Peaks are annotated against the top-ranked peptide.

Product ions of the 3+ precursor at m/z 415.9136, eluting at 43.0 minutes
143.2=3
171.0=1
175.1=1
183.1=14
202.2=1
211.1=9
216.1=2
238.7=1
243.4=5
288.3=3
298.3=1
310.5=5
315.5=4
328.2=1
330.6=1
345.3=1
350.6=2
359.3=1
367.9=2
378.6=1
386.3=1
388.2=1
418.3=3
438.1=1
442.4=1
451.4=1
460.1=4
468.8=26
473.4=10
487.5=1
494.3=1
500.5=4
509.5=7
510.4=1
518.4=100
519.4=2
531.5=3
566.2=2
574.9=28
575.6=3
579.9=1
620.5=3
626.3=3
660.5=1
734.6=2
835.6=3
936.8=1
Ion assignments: {"y2": 288.3, "y4": 473.4, "y5": 620.5, "y7": 835.6, "y7²⁺": 418.3, "y8²⁺": 468.8, "y9²⁺": 518.4, "y10²⁺": 574.9, "b2": 211.1, "b6": 626.3, "y9-H2O²⁺": 509.5, "a2": 183.1}
Interpretation: PLVTTNFGKIR
Conf.: 98%
Molecular formula: C57H96N16O15
Precursor mass error: -4.1 ppm
Matched intensity: 76%
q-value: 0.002
Peptide ends: one end was not made by the enzyme

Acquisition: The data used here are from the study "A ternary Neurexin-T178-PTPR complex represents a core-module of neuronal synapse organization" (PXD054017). Species in the dataset: Mus musculus and Rattus norvegicus. Sample conditions: material: brain membrane fraction; genotype: HA-NLGN1 knock-in; treatment: affinity purification with anti-HA-NLGN1; method: Orbitrap Elite, CID top10. The proteins underwent trypsin digestion. Spectra were acquired by CID fragmentation. Fragment m/z values are accurate only to about 0.5.